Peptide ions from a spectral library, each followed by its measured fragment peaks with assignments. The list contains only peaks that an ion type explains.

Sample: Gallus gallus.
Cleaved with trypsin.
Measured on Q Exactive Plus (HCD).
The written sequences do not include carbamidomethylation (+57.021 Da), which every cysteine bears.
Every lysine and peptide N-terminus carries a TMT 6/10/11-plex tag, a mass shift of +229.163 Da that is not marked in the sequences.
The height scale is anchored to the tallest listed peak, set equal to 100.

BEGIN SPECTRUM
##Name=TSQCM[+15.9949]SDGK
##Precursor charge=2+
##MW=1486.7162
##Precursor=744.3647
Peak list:
230.171;11 = whole tag
331.219;3 = b1
376.277;1 = y1
418.251;2 = b2
433.298;18 = y2
518.312;1 = a3
546.309;2 = b3
548.327;2 = y3
635.353;2 = y4
678.347;1 = a4
706.342;2 = b4
712.367;100 = precursor-CH4SO++
718.391;2 = y5-CH4SO
735.362;2 = precursor-H2O++
789.382;1 = b5-CH4SO
878.426;2 = y6-CH4SO
991.436;9 = b7-CH4SO
1055.427;2 = b7
END SPECTRUM
Probability: 99%